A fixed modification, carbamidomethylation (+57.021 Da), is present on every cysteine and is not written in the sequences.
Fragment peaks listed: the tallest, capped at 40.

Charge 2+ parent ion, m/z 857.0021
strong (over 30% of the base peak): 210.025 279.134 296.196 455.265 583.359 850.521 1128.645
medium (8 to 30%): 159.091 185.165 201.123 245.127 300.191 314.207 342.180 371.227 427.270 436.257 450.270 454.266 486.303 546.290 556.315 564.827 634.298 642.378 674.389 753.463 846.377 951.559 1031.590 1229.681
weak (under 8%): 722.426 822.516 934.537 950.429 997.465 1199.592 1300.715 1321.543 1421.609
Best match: LSLVATPPFIKPGLPY
Estimated probability: 99%
Modified residues: none
Theoretical neutral mass: 1711.9913 Da
Share of listed intensity explained: 63%
Backbone bonds with an ion: 10 of 15
Protein's organism: Salmo salar
Precursor neutral mass: 1711.990 Da
Residues the ladder does not order: L1-S2, F9-I10, P12-L14, P15-Y16
Identified fragments:
mz,ion
201.123,b2
279.134,y2
296.196,b3-H2O
300.191,internal SLV
314.207,b3
342.180,internal PPF
371.227,internal SLVA
455.265,internal PPFI
486.303,internal PFIK
546.290,y5
556.315,y10-NH3++
564.827,y10++
583.359,internal PPFIK
674.389,y6
934.537,y8
1031.590,y9
1128.645,y10
1229.681,y11
1300.715,y12

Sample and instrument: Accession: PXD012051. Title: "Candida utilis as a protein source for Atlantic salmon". The biological material was derived from Salmo salar. Proteins were proteolysed with trypsin. Instrument for these spectra: Q Exactive.